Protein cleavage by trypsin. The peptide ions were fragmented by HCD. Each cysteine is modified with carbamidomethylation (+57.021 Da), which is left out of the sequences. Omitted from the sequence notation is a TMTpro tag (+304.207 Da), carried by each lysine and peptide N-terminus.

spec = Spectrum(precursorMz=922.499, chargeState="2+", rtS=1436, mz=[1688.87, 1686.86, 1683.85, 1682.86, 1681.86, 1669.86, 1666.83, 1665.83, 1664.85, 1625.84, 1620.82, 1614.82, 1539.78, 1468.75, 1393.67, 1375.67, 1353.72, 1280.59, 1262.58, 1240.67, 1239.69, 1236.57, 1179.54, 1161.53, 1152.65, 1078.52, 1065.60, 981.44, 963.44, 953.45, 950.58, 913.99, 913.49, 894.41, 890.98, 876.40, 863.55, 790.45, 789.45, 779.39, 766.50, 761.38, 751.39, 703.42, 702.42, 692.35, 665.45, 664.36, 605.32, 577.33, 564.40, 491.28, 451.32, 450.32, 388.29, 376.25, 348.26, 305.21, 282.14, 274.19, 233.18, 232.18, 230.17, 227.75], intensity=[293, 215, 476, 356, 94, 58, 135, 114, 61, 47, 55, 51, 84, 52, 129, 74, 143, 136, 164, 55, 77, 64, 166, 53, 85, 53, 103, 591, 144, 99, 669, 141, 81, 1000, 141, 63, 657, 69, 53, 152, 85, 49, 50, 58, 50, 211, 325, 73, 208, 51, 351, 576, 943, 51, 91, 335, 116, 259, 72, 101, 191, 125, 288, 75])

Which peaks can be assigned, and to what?
y1 +K = 451.32; y2 +L = 564.40; y3 +T = 665.45; y4 +T = 766.50; y5 +P = 863.55; y6 +S = 950.58; y7 +D = 1065.60; y8 +S = 1152.65; y10 +NS = 1353.72; y11 +D = 1468.75; b1 +A = 376.25; b2 +D = 491.28; b3 +N = 605.32; b4 +S = 692.35; b5 +S = 779.39; b6 +D = 894.41; b7 +S = 981.44; b9 +PT = 1179.54; b10 +T = 1280.59; b11 +L = 1393.67; b5-H2O = 761.38; b6-H2O = 876.40; b7-H2O = 963.44; b9-H2O = 1161.53; b10-H2O = 1262.58; b11-H2O = 1375.67; a1 = 348.26; a3 = 577.33; a4 = 664.36; a5 = 751.39; a7 = 953.45; p-H2O^2+ = 913.49; p-NH3^2+ = 913.99; cleaved tag = 305.21

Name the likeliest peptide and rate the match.
1. ADNSSDSPTTLK (confidence 0.99)